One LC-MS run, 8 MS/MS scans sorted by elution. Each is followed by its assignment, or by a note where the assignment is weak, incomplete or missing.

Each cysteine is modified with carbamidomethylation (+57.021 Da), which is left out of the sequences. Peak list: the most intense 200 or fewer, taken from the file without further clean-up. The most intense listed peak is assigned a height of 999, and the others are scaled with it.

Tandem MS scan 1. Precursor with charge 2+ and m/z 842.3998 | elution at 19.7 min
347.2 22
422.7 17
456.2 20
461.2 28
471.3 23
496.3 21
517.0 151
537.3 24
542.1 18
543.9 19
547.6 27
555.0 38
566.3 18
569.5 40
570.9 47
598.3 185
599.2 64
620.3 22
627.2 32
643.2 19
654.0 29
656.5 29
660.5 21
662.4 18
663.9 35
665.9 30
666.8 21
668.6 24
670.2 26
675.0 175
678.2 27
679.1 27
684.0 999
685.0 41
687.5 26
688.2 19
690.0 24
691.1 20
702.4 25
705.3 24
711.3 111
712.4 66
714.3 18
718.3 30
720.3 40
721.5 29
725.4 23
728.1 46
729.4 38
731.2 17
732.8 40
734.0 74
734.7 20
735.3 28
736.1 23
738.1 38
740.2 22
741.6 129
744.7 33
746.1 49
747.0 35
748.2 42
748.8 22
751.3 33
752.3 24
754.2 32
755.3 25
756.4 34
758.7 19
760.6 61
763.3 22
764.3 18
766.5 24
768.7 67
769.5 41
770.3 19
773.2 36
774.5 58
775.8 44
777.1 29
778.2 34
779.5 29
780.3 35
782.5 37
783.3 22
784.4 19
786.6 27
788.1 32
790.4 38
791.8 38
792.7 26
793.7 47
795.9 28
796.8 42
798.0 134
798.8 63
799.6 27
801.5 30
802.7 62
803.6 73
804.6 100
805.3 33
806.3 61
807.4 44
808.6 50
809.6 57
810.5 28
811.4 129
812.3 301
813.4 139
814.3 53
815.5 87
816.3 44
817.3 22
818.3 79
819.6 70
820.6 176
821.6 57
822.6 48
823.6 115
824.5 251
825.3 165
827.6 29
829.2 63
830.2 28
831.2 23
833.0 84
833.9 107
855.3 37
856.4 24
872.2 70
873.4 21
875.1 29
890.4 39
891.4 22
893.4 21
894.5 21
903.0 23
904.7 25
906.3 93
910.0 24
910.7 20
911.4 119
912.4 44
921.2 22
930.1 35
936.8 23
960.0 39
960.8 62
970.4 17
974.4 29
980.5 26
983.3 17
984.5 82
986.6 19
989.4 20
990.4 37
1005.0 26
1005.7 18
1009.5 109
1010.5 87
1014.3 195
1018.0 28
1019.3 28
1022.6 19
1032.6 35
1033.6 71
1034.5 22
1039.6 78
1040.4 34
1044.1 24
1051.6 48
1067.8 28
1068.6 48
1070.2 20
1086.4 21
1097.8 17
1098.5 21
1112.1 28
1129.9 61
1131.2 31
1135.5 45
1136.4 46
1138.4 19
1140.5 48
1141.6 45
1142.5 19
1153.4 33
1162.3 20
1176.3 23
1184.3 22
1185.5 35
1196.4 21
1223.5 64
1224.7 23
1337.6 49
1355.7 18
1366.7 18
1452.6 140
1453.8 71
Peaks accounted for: 347.2 = y3 +N(+0.98)GR; 461.2 = y4 +N; 598.3 = y5 +H; 711.3 = y6 +L; 812.3 = y7 +T; 911.4 = y8 +V; 1039.6 = y9 +Q; 684.0 = y12²⁺ +PET; 741.6 = y13²⁺ +D; 773.2 = b7; 1223.5 = b11; 1337.6 = b12 +N; 1452.6 = b13 +N(+0.98); 893.4 = y8-H2O; 675.0 = y12-H2O²⁺; 627.2 = b6-H2O; 855.3 = b8-NH3; 599.2 = y5 M+1; 712.4 = y6 M+1; 813.4 = y7 M+1; 856.4 = b8-NH3 M+1; 912.4 = y8 M+1; 1040.4 = y9 M+1; 1224.7 = b11 M+1; 1453.8 = b13 M+1
Sequences that fit:
  TTDPETQVTLHNN(+0.98)GR | 0.95

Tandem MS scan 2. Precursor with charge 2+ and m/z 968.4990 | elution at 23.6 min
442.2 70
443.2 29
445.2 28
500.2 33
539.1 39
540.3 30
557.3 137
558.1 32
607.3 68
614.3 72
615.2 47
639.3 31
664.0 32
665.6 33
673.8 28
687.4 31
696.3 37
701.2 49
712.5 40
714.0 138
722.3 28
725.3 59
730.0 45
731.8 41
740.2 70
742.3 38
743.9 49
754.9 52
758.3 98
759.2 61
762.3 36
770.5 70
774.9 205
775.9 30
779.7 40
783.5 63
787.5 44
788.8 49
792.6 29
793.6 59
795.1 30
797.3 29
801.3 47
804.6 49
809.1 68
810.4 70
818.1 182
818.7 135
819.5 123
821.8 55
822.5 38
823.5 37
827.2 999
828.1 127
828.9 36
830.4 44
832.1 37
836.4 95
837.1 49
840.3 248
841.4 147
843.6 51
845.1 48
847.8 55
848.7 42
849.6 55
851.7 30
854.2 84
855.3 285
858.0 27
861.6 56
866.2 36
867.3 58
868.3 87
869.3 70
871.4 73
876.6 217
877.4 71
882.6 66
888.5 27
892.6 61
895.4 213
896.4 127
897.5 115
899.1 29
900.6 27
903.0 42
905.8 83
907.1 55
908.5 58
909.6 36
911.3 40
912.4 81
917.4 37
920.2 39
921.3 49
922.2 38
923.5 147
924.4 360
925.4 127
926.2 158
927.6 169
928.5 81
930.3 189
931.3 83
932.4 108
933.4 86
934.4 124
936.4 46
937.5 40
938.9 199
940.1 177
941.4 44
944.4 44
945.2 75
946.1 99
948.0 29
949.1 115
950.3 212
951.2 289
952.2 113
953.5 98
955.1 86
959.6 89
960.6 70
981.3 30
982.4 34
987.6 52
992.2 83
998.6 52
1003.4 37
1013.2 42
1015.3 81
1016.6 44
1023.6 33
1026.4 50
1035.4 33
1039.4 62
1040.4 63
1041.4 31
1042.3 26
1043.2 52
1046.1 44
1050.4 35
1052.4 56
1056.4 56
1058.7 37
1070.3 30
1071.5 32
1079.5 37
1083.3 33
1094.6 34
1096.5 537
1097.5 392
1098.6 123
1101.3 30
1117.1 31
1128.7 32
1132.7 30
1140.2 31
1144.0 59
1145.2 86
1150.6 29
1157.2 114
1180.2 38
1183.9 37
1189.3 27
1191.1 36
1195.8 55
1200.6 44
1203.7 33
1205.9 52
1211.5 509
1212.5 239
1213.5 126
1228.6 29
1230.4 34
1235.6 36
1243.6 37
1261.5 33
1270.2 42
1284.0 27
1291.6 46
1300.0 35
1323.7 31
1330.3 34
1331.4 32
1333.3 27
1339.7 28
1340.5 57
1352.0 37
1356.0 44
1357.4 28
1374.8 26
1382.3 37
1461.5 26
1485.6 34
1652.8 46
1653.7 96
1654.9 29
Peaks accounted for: 500.2 = y4; 614.3 = y5 +N; 895.4 = y8 +PAL; 982.4 = y9 +S; 1096.5 = y11 +GG; 1211.5 = y12 +N(+0.98); 714.0 = y14²⁺ +SK; 827.2 = y16²⁺ +PE; 876.6 = y17²⁺ +V; 725.3 = b7; 840.3 = b8 +N(+0.98); 936.4 = b10-H2O; 959.6 = precursor-H2O²⁺; 841.4 = b8 M+1; 896.4 = y8 M+1; 1097.5 = y11 M+1; 1212.5 = y12 M+1
Sequences that fit:
  AIVPESKN(+0.98)GGSPALNNNPR | 0.98

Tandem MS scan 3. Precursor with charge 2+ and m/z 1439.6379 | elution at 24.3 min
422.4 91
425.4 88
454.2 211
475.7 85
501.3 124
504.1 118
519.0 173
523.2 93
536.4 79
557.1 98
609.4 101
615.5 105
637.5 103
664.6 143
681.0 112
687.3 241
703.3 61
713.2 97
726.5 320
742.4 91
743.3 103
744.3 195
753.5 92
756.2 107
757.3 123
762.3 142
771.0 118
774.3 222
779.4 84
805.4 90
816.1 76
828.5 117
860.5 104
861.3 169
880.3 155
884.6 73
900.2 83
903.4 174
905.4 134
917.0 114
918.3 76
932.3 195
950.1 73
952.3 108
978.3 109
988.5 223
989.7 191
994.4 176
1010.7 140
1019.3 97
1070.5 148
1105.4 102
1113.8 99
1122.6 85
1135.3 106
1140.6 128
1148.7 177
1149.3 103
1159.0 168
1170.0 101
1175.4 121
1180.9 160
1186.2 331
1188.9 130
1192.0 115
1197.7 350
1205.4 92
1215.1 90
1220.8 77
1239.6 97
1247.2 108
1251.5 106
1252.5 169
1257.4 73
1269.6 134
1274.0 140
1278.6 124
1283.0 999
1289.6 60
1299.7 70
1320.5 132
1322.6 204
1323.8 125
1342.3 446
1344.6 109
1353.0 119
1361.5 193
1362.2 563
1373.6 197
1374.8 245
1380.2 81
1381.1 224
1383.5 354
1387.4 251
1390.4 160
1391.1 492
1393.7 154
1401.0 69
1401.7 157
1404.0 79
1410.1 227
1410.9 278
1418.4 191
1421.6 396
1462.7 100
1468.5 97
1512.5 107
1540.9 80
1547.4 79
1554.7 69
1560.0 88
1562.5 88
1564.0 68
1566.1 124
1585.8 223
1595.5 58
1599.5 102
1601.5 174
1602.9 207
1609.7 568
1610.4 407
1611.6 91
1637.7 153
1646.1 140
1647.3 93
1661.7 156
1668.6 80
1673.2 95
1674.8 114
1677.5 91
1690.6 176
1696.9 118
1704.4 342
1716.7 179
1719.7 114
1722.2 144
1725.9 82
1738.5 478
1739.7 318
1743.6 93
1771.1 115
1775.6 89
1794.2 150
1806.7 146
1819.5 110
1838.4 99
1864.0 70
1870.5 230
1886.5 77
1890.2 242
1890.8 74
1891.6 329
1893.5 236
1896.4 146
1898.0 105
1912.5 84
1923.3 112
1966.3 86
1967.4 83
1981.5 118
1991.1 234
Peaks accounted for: 519.0 = y5; 687.3 = y7 +PA; 774.3 = y8 +S; 932.3 = y10 +SA; 1175.4 = y13 +AN(+0.98)G; 1383.5 = y15 +HA; 1512.5 = y16 +E; 1609.7 = y17 +P; 805.4 = y17²⁺; 1738.5 = y18 +E; 1283.0 = y26²⁺; 1140.6 = b12; 1269.6 = b13 +E; 523.2 = b6-H2O; 994.4 = b11-NH3; 1122.6 = b12-H2O; 1251.5 = b13-H2O; 1252.5 = b13-NH3; 757.3 = y8-NH3 or y16²⁺
Sequences that fit:
  GVGTPEPTNSAEEPEHAAN(+0.98)GSASPAPTQSS | 0.95

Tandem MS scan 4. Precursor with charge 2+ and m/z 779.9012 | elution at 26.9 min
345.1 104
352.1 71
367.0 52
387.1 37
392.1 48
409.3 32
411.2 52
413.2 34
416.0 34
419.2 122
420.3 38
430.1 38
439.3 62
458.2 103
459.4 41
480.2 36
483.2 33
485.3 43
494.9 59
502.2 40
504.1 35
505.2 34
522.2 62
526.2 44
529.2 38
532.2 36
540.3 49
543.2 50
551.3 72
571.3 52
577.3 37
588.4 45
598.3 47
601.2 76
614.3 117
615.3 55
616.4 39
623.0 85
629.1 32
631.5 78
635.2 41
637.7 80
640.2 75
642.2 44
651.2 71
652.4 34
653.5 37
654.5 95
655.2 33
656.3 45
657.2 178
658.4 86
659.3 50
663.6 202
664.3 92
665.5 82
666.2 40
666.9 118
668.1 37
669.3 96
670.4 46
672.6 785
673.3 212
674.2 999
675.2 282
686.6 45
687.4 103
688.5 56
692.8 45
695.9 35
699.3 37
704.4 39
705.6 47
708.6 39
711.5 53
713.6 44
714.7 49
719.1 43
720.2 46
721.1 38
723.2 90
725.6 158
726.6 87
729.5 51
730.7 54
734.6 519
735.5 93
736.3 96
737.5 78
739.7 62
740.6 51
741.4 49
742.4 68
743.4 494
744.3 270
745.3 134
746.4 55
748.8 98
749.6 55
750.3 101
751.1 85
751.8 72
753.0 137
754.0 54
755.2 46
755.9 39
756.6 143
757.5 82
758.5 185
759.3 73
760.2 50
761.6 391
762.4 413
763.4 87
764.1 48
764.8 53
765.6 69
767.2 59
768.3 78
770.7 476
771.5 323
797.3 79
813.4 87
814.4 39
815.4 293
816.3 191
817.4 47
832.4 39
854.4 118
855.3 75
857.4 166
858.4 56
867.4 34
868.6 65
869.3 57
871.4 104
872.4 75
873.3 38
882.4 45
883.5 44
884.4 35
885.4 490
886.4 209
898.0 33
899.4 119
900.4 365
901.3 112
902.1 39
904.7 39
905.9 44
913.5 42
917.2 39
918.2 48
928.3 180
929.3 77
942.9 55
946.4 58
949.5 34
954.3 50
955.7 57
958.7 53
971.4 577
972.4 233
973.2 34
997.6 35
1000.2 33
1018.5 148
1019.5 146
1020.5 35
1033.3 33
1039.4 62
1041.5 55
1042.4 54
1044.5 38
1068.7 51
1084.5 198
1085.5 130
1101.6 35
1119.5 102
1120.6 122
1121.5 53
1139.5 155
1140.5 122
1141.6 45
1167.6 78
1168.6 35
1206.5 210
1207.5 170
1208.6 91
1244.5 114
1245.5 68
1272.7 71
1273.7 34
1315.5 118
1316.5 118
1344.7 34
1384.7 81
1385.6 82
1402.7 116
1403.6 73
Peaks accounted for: 419.2 = y4; 743.4 = y7 +PNI; 871.4 = y8 +Q; 1018.5 = y9 +F; 1119.5 = y10 +T; 1206.5 = y11 +S; 672.6 = y12²⁺ +H; 352.1 = b3 +TLH; 439.3 = b4 +S; 540.3 = b5 +T; 687.4 = b6 +F; 815.4 = b7 +Q; 1139.5 = b10 +PNI; 854.4 = y8-NH3; 522.2 = b5-H2O; 669.3 = b6-H2O; 797.3 = b7-H2O; 411.2 = a4; 770.7 = precursor-H2O²⁺; 420.3 = y4 M+1; 670.4 = b6-H2O M+1; 688.5 = b6 M+1; 744.3 = y7 M+1; 816.3 = b7 M+1; 855.3 = y8-NH3 M+1; 872.4 = y8 M+1; 1140.5 = b10 M+1; 1207.5 = y11 M+1
Sequences that fit:
  TLHSTFQPNISQGK selected as M+1 | 0.50
  TLHSTFQ(+0.98)PNISQGK | 0.20
  TLHSTFQPN(+0.98)ISQGK | 0.15

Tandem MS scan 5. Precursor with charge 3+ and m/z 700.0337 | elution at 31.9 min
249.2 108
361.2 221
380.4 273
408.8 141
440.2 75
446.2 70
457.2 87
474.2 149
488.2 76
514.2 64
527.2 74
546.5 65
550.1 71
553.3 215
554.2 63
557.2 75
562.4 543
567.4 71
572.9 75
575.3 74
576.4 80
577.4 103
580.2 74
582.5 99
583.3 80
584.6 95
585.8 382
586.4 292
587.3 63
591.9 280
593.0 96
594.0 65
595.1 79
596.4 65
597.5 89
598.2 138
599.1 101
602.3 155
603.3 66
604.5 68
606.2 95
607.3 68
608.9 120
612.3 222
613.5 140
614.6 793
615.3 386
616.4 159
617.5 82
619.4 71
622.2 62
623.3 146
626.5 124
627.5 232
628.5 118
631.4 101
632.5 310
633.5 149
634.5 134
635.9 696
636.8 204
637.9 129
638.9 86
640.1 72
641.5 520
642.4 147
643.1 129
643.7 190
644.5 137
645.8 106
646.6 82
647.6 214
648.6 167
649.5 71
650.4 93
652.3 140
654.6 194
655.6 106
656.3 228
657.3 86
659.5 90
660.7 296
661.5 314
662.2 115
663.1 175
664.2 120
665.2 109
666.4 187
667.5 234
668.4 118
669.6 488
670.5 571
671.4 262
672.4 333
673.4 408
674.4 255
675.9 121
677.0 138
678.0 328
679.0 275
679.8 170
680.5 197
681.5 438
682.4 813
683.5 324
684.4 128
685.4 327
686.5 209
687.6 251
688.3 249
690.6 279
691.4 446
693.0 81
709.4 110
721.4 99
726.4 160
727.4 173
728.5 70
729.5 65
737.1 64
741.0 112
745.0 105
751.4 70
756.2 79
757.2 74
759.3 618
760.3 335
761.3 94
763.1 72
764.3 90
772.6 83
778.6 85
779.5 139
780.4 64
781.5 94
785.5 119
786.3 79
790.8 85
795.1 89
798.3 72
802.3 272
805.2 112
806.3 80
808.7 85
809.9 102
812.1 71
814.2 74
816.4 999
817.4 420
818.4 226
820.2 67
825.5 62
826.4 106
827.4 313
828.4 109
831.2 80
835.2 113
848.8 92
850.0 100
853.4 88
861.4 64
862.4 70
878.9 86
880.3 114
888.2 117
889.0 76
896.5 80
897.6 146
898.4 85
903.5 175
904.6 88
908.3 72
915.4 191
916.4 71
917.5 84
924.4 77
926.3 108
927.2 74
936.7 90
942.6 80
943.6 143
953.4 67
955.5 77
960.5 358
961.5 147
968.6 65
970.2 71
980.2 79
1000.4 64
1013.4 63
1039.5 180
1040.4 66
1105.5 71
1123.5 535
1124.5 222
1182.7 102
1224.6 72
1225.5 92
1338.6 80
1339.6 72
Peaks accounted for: 446.2 = y4; 575.3 = y5 +E; 759.3 = y7 +PS; 816.4 = y8 +G; 915.4 = y9 +V; 635.9 = y12²⁺ +PEE; 878.9 = y17²⁺; 598.2 = b6; 726.4 = b7 +Q; 827.4 = b8 +T; 924.4 = b9 +P; 1182.7 = b11 +EE; 591.9 = b11²⁺; 641.5 = b12²⁺ +V; 1338.6 = b13 +G; 669.6 = b13²⁺; 826.4 = b16²⁺ +PSE; 557.2 = y5-H2O; 798.3 = y8-H2O; 632.5 = b12-H2O²⁺; 760.3 = y7 M+1; 817.4 = y8 M+1; 828.4 = b8 M+1; 916.4 = y9 M+1; 1339.6 = b13 M+1
Sequences that fit:
  VIKADAQTPEEVGPSEASLR selected as M+1 | 0.90

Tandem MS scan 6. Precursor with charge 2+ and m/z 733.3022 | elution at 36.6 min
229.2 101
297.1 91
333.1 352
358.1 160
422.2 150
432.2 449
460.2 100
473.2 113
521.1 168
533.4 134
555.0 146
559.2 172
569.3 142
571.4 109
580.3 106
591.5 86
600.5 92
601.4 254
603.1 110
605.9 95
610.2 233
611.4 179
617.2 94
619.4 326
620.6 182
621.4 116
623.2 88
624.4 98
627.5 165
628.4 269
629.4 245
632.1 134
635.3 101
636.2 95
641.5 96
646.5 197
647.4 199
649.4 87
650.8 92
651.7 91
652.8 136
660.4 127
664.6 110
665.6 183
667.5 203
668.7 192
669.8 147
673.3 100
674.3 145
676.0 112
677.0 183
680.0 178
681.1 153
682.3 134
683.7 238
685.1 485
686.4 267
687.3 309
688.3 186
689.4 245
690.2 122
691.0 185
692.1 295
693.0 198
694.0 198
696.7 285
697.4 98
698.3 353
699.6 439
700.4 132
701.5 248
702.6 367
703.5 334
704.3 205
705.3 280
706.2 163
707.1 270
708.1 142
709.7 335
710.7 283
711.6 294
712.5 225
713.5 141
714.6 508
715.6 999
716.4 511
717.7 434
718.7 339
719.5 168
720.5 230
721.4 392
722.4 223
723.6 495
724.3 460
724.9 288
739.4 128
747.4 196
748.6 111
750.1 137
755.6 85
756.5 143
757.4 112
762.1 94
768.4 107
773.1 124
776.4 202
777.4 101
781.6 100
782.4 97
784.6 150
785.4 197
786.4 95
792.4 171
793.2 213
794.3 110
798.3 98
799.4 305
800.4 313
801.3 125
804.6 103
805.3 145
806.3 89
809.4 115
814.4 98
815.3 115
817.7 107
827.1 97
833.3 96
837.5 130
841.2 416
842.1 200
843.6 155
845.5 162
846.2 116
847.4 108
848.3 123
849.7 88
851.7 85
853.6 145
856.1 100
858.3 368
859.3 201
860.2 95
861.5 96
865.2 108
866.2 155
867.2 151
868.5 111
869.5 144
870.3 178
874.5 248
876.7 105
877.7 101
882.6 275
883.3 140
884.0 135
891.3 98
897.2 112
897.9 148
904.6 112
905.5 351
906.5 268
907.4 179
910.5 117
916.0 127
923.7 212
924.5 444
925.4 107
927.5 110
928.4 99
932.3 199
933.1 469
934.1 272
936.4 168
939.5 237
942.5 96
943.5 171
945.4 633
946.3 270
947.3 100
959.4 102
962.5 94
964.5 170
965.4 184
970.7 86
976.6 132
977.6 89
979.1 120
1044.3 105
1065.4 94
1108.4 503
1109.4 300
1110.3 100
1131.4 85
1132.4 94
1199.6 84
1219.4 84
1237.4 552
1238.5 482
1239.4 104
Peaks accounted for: 422.2 = y4; 569.3 = y5 +F; 698.3 = y6 +E; 858.3 = y7 +C; 945.4 = y8 +S; 1108.4 = y9 +Y; 1237.4 = y10 +E; 619.4 = y10²⁺; 229.2 = b2 +VE; 358.1 = b3 +E; 521.1 = b4 +Y; 1044.3 = b8; 724.3 = precursor-H2O²⁺; 859.3 = y7 M+1; 946.3 = y8 M+1; 1109.4 = y9 M+1; 1238.5 = y10 M+1
Sequences that fit:
  VEEYSCEFGSMK | 0.85

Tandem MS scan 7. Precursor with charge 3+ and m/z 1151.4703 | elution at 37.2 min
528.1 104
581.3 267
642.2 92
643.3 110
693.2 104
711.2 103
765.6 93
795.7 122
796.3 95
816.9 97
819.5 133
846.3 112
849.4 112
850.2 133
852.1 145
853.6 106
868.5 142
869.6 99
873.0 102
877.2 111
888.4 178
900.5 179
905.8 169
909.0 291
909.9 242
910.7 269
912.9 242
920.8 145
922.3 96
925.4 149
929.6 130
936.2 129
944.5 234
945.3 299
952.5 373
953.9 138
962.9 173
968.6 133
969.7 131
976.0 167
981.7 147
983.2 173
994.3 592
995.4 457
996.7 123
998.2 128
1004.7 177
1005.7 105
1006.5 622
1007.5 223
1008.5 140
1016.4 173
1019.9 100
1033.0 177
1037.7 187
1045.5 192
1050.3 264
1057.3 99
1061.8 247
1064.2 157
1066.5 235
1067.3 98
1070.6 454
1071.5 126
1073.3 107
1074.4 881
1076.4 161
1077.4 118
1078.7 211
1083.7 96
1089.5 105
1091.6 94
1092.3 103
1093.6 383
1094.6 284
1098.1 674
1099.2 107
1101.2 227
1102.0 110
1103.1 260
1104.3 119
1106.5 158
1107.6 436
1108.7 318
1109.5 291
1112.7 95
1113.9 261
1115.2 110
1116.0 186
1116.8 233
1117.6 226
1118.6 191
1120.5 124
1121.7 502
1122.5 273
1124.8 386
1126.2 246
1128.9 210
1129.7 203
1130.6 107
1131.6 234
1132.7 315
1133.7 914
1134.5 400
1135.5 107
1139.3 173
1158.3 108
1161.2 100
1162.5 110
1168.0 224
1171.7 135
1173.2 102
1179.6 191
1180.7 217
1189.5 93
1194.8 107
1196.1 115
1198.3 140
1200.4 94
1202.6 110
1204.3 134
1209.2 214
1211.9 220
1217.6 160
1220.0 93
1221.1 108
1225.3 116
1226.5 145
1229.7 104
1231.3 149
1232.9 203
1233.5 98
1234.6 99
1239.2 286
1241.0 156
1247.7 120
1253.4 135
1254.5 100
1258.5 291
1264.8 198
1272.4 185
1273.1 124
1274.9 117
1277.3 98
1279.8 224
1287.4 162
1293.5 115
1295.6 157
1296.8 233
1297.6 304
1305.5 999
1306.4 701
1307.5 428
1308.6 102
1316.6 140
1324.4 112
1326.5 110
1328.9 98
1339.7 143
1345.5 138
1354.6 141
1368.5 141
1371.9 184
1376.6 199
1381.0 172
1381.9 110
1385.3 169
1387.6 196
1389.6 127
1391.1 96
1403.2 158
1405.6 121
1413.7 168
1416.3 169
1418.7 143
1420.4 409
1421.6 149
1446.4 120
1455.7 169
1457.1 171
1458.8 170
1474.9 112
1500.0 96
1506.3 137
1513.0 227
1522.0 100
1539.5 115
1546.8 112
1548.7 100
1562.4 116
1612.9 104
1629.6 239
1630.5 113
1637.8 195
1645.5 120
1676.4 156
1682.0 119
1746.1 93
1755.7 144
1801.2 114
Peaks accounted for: 994.3 = y8; 1093.6 = y9 +V; 1305.5 = y11 +PD; 1420.4 = y12 +D; 1033.0 = y17²⁺; 1247.7 = y21²⁺; 1405.6 = y23²⁺ +CR; 642.2 = b7; 1258.5 = b12; 1387.6 = b13 +E; 1629.6 = b15 +EL; 952.5 = b17²⁺ +NC; 1016.4 = b18²⁺ +Q; 1074.4 = b19²⁺ +D; 1229.7 = b22²⁺ +PDV; 1381.0 = b25²⁺ +GDM; 995.4 = y8 M+1; 1094.6 = y9 M+1; 1306.4 = y11 M+1; 1421.6 = y12 M+1; 1630.5 = b15 M+1
Sequences that fit:
  AATPAETCRDANEELNCQDPDVGDMEEEER selected as M+1 | 0.90

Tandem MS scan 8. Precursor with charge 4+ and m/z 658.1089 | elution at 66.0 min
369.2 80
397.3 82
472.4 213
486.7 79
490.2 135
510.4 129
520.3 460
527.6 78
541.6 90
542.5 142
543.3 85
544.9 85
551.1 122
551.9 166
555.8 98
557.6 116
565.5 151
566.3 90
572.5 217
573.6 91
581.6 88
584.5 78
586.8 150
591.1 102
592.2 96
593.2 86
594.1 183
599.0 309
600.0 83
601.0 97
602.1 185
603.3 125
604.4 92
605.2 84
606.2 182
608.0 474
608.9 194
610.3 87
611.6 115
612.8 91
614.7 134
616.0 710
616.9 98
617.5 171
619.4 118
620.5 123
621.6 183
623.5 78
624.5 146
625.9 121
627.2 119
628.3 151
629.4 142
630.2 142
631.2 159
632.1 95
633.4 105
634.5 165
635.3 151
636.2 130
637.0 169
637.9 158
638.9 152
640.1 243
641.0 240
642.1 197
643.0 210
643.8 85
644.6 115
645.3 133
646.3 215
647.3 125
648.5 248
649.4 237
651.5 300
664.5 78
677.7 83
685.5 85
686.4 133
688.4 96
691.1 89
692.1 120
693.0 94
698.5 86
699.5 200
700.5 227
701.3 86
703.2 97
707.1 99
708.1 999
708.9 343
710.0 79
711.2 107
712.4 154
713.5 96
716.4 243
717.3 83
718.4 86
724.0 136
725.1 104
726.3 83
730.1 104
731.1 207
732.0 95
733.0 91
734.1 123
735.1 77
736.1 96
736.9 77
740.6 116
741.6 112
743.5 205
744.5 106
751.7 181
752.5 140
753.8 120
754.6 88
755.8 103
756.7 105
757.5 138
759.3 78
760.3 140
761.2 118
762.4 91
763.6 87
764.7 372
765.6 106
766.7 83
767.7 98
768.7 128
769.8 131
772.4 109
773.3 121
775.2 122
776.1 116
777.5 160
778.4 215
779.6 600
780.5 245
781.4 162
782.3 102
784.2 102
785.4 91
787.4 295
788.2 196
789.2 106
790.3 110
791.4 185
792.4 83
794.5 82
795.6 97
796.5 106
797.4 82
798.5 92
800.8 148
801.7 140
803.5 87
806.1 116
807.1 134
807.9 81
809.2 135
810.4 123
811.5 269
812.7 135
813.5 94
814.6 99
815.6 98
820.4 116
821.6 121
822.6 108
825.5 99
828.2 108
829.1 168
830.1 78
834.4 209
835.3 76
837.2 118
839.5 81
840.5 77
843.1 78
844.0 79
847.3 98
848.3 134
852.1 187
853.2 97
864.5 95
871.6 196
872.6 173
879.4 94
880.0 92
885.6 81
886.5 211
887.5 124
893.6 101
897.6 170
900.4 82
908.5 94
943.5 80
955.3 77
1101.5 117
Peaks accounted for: 886.5 = y8; 616.0 = y11²⁺ +SRT; 708.1 = y13²⁺ +IA; 764.7 = y14²⁺ +I; 486.7 = b10²⁺; 1101.5 = b11 +E; 608.0 = b12²⁺ +I; 664.5 = b13²⁺ +I; 955.3 = b10-NH3; 599.0 = b12-H2O²⁺; 887.5 = y8 M+1
Sequences that fit:
  GAGTDEKVLTEIIASRTPEELSAIK selected as M+1 | 0.99

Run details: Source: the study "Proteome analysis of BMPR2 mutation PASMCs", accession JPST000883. The biological material was derived from Mus musculus. Sample details: material: pulmonary artery smooth muscle cells; genotype: BMPR2 mutant, PERK conditional knockout; treatment: hypoxia. The proteins had been digested by trypsin. MS used: Orbitrap Fusion ETD. Expect fragment mass errors of up to 0.5 m/z.